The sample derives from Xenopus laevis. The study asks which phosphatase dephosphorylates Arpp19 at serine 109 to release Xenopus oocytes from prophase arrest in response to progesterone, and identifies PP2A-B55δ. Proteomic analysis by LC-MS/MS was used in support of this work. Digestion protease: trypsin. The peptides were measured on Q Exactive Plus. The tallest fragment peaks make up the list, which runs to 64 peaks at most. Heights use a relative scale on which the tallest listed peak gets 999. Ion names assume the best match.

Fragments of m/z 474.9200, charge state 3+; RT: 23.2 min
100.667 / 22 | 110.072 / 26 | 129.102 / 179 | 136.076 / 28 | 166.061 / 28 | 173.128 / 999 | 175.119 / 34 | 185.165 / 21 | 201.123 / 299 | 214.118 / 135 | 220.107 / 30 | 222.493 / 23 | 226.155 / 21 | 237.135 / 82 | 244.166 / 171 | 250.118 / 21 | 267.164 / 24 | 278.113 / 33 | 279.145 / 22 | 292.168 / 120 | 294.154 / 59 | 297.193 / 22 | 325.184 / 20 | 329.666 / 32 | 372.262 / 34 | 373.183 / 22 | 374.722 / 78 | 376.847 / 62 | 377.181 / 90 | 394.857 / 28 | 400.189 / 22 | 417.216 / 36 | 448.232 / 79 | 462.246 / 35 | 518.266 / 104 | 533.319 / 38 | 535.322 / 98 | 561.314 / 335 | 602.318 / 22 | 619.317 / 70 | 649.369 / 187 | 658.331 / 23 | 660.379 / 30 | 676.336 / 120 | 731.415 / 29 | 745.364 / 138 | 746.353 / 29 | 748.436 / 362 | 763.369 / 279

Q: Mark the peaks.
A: Imm-H (110.072), y1 (175.119), b2 (237.135), b3 (294.154), int(GPGI) (325.184), y6-H2O(2+) (329.666), y7-H2O(2+) (373.183), y3-NH3 (400.189), y3 (417.216), b5 (448.232), y4 (518.266), a6 (533.319), b6 (561.314), y5 (619.317), y6-H2O (658.331), b7 (660.379), y6 (676.336), y7-H2O (745.364), y7-NH3 (746.353), y7 (763.369)

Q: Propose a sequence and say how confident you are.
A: {"VHGPGIVSGTTNQR": "99%"}
Looks chimeric with: SIVNYKPK (2+), giving b2 (201.123), y2 (244.166), y3 (372.262), y4 (535.322), y5 (649.369), y6 (748.436)